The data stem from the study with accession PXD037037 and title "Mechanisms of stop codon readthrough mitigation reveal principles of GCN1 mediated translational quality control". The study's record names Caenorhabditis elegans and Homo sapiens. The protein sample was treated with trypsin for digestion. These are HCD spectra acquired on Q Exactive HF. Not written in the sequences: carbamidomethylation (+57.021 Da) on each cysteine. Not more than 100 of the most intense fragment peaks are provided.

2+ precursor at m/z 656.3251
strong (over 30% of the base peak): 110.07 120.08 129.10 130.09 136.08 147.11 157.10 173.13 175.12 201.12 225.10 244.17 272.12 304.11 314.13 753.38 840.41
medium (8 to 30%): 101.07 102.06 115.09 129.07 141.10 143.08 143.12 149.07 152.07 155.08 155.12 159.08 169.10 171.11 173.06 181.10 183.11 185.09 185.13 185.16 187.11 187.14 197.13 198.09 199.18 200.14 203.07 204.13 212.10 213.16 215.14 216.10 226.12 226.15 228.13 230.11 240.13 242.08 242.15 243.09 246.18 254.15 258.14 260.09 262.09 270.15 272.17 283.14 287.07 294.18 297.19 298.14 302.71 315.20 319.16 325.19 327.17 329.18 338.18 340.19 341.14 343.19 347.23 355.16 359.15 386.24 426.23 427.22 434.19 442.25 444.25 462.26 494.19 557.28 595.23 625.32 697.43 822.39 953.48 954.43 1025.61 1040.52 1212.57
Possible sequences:
  VGDSISGAYDTVK: 99%
Mods: none; Precursor mass error: +0.2 ppm; Explained intensity: 39%; Bond coverage: 11 of 12; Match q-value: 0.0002; Source protein: Plant Late Embryo Abundant (LEA) related (lea-1, H2FLL1); Residues: 536-548; Precursor neutral mass: 1310.636 Da
Marked peaks: 129.10 = a2, 130.09 = y1-NH3, 136.08 = immonium Y, 147.11 = y1, 157.10 = b2, 198.09 = int. SGA-H2O, 216.10 = int. SGA, 240.13 = int. ISG-H2O, 242.08 = int. GDS-H2O, 246.18 = y2, 258.14 = int. ISG, 260.09 = int. GDS, 272.12 = b3, 329.18 = int. ISGA, 341.14 = b4-H2O, 347.23 = y3, 359.15 = b4, 444.25 = y4-H2O, 462.26 = y4, 625.32 = y5, 753.38 = y7, 822.39 = y8-H2O, 840.41 = y8, 953.48 = y9, 1040.52 = y10, 1212.57 = y12